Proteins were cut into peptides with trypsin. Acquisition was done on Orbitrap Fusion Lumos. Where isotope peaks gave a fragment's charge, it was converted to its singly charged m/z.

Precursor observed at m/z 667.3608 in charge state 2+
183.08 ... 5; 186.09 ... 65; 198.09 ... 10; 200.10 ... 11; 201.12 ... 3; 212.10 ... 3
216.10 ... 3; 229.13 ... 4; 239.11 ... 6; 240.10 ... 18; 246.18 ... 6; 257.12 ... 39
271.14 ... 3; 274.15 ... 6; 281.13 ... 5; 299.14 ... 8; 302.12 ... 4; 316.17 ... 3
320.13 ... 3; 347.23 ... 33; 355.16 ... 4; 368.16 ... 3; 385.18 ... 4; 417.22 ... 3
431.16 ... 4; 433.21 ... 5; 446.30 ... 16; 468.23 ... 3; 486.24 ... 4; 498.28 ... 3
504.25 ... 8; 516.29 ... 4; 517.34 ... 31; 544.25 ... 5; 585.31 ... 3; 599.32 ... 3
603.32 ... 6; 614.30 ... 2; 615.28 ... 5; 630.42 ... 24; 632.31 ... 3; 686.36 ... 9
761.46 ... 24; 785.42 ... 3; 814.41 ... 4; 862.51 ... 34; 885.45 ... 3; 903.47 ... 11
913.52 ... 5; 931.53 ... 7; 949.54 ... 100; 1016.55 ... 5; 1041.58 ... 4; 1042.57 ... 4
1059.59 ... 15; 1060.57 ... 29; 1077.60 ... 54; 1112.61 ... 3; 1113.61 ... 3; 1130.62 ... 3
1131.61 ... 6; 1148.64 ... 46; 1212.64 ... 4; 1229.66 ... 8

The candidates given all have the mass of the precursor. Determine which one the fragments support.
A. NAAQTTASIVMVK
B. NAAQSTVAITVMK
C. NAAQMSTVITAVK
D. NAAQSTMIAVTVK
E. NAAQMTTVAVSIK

It is D, NAAQSTMIAVTVK. In terms of matched b and y ions, the counts are 8 for A, 8 for B, 8 for C, 13 for D and 9 for E.

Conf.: high
Interpreted peaks: [(186.09, "b2"), (198.09, "int QS-H2O"), (200.10, "int AQ"), (201.12, "int VT"), (216.10, "int QS"), (229.13, "a3"), (239.11, "b3-H2O"), (240.10, "b3-NH3"), (246.18, "y2"), (257.12, "b3"), (271.14, "int AAQ"), (302.12, "int STM-H2O"), (316.17, "int MIA"), (320.13, "int STM"), (347.23, "y3"), (368.16, "b4-NH3"), (385.18, "b4"), (417.22, "int TMIA"), (433.21, "int STMI"), (446.30, "y4"), (517.34, "y5"), (630.42, "y6"), (761.46, "y7"), (862.51, "y8"), (931.53, "y9-H2O"), (949.54, "y9"), (1059.59, "y10-H2O"), (1060.57, "y10-NH3"), (1077.60, "y10"), (1130.62, "y11-H2O"), (1131.61, "y11-NH3"), (1148.64, "y11")]